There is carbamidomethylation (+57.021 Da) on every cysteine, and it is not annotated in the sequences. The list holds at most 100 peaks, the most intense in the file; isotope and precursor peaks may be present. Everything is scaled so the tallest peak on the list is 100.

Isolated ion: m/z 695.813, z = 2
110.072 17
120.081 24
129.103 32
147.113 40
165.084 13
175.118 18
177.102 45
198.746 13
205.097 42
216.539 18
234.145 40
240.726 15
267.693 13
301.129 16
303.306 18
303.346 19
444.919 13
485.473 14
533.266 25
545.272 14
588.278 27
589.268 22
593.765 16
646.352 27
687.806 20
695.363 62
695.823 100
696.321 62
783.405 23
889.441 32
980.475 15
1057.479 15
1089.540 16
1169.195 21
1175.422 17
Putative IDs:
1) GFENCHINNASK - almost certain, 99%
Modified residues: only the fixed ones
Order taken from the database: G1-F2, N4-C5, N8-A10
Ions assigned:
- a2, 177.10
- b2, 205.10
- y2, 234.15
- y1, 147.11
- y1-H2O, 129.10
- y6, 646.35
- y5, 533.27
- Imm-F, 120.08
- y7, 783.41
- Imm-H, 110.07
- y10(2+), 593.77
- y9, 1057.48

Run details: The enzyme used for digestion was trypsin. How were the ions fragmented? By HCD.